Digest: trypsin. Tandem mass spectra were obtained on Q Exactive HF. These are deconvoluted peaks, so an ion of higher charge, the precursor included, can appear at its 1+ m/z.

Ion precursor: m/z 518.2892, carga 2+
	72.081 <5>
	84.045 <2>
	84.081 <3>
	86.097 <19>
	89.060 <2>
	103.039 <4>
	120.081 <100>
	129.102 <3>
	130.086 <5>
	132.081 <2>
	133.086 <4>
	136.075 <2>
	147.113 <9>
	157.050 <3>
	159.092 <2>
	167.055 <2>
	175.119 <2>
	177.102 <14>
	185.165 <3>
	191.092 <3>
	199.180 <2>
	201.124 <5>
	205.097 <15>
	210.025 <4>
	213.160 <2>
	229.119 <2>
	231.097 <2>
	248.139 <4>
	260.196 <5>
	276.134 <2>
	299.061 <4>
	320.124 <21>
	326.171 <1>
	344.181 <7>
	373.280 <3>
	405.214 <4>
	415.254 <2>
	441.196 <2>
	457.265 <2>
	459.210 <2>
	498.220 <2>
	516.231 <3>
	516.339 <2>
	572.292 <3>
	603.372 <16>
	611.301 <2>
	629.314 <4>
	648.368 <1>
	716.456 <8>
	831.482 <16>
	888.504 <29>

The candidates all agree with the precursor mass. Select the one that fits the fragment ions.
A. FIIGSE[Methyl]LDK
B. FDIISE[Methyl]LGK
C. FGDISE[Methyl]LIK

Answer: C, FGDISE[Methyl]LIK. Count the b and y ions that match: 2 for A, 2 for B and 10 for C.

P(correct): 90%
Assignments: 120.081 is immonium F, 888.504 is y8, 320.124 is b3, 86.097 is immonium L/I, 831.482 is y7, 603.372 is y5, 205.097 is b2, 177.102 is a2, 147.113 is y1, 716.456 is y6, 344.181 is int(ISE[Methyl]), 260.196 is y2, 130.086 is y1-NH3, 201.124 is int(IS), 129.102 is y1-H2O, 373.280 is y3, 84.081 is immonium K-NH3, 231.097 is int(SE[Methyl]), 457.265 is int(ISE[Methyl]L), 229.119 is int(DI), 516.339 is y4, 459.210 is int(DISE[Methyl]), 326.171 is int(ISE[Methyl]-H2O)